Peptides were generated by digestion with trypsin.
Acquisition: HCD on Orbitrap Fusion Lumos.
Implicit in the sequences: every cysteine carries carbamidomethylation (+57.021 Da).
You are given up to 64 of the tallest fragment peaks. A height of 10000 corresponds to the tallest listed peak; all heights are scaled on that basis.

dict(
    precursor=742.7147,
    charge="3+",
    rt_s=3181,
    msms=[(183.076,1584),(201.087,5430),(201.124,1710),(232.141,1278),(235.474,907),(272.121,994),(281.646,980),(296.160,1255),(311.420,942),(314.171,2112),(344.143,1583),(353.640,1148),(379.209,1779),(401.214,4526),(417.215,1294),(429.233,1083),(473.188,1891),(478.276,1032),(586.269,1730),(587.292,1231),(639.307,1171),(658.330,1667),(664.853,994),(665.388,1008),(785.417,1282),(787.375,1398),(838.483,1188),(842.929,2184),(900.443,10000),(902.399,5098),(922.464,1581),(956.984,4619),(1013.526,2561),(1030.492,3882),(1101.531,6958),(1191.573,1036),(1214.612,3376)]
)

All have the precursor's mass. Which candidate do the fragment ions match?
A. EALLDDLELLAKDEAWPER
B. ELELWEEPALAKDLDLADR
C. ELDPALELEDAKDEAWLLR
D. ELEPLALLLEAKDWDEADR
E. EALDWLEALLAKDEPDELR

Choose A, EALLDDLELLAKDEAWPER. Ion types: b and y; matched: 15 for A, 0 for B, 0 for C, 0 for D and 4 for E.

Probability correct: 99%
Fragment matches: 183.076 -> b2-H2O; 201.087 -> b2; 296.160 -> b3-H2O; 314.171 -> b3; 344.143 -> internal LDD; 401.214 -> y3; 473.188 -> internal DDLE; 587.292 -> y4; 658.330 -> y5; 785.417 -> y13++; 787.375 -> y6; 842.929 -> y14++; 900.443 -> y15++; 902.399 -> y7; 956.984 -> y16++; 1013.526 -> y17++; 1030.492 -> y8; 1101.531 -> y9; 1214.612 -> y10